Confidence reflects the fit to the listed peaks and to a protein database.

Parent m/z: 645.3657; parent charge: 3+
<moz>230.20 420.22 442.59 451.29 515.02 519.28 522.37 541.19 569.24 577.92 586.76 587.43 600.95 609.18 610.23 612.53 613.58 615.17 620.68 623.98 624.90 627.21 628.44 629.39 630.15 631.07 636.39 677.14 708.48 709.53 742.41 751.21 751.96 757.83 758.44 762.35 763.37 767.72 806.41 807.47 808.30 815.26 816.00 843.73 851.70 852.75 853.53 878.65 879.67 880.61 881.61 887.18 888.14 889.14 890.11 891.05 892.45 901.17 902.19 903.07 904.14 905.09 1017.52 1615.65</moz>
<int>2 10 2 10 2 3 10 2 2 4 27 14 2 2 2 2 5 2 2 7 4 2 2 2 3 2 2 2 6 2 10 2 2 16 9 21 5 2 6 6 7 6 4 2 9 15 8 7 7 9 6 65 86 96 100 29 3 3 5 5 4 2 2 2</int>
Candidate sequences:
* [TMTpro]-DVQDEC[Carbamidomethyl]K[TMTpro]K[TMTpro] - confident, 99%
PTMs: a TMTpro tag on the N-terminus, carbamidomethylation on C6, a TMTpro tag on K7 and a TMTpro tag on K8; Elemental formula: C64[13C]21H143N15[15N]6O26S; Cleavages seen: 5 of 7; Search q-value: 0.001; Source protein: Oxaloacetate tautomerase FAHD1, mitochondrial (FAHD1, Q6P587); Residues: 104-111; Protein's organism: Homo sapiens; Neutral mass: 1933.075 Da
Assigned peaks: 420.22: b1, 451.29: y1, 519.28: b2, 522.37: y3^2, 577.92: y4-H2O^2, 586.76: y4^2, 708.48: y6^2, 742.41: b7^2, 757.83: y7^2, 762.35: b4, 763.37: b4 iso1

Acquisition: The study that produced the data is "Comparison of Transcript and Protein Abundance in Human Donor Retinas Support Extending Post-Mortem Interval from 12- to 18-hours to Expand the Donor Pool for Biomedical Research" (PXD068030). Biological source: Homo sapiens. Sample conditions: material: retina (macular punch inferior to fovea); mixed in multiplex: post-mortem interval 12 h and 18 h, 7 donors; fraction: high pH fraction 24% acetonitrile. Proteolysis: trypsin. Mass spectrometer: Orbitrap Eclipse. Fragmentation method: CID. The fragment scans are low resolution (about ±0.5 m/z).